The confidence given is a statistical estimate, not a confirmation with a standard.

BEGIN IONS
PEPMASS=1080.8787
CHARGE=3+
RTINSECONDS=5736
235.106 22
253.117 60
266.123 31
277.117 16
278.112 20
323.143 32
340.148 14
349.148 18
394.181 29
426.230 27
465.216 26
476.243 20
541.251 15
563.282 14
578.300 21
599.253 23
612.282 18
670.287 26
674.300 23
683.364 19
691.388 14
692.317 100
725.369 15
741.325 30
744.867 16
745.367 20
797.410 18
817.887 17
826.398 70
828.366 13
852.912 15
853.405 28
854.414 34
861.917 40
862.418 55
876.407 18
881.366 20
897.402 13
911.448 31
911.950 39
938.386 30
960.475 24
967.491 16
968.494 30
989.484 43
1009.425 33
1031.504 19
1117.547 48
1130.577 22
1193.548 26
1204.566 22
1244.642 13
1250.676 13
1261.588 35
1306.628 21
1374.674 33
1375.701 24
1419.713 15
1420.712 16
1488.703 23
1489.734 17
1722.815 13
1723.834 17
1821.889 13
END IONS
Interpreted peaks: 253.117 [y2] | 340.148 [y3] | 881.366 [y7] | 938.386 [y8] | 1009.425 [y9] | 1193.548 [y11] | 1306.628 [y12] | 1419.713 [y13] | 476.243 [b4] | 563.282 [b5] | 692.317 [b6] | 876.407 [b8] | 989.484 [b9] | 1117.547 [b10] | 1204.566 [b11] | 1261.588 [b12] | 1374.674 [b13] | 1488.703 [b14] | 744.867 [b14^2+] | 826.398 [b15^2+] | 1722.815 [b16] | 861.917 [b16^2+] | 1821.889 [b17] | 911.448 [b17^2+] | 235.106 [y2-H2O] | 674.300 [b6-H2O] | 817.887 [b15-NH3^2+] | 852.912 [b16-H2O^2+] | 853.405 [b16-NH3^2+] | 266.123 [internal-HQ] | 277.117 [internal-FE] | 278.112 [internal-NY] | 323.143 [internal-GHQ] | 349.148 [internal-NYA] | 394.181 [internal-AGHQ] | 426.230 [internal-PSLQ] | 745.367 [b14^2+ isotope] | 862.418 [b16^2+ isotope] | 911.950 [b17^2+ isotope] | 1420.712 [y13 isotope]
Interpretation: KAFESEPSLQSGINYAVLLLAAGHQFESSF (high)
Modified residues: none
Elemental formula: C148H222N36O46
Precursor error: +0.1 ppm
Explained intensity: 71%
Organism: Canis lupus
Observed mass: 3239.614 Da

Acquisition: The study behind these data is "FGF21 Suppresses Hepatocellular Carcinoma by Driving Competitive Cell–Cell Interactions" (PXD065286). Sample source (organism): Canis lupus familiaris. Sample conditions: strain: MDCK; material: cells; genotype: FLAG-tagged ASK1 stable expression with tetracycline-inducible Scrib shRNA; extract: biotin switch, anti-FLAG immunoprecipitation of ASK1, trypsin digest. Proteins were subjected to digestion with trypsin. The instrument in this experiment was Q Exactive.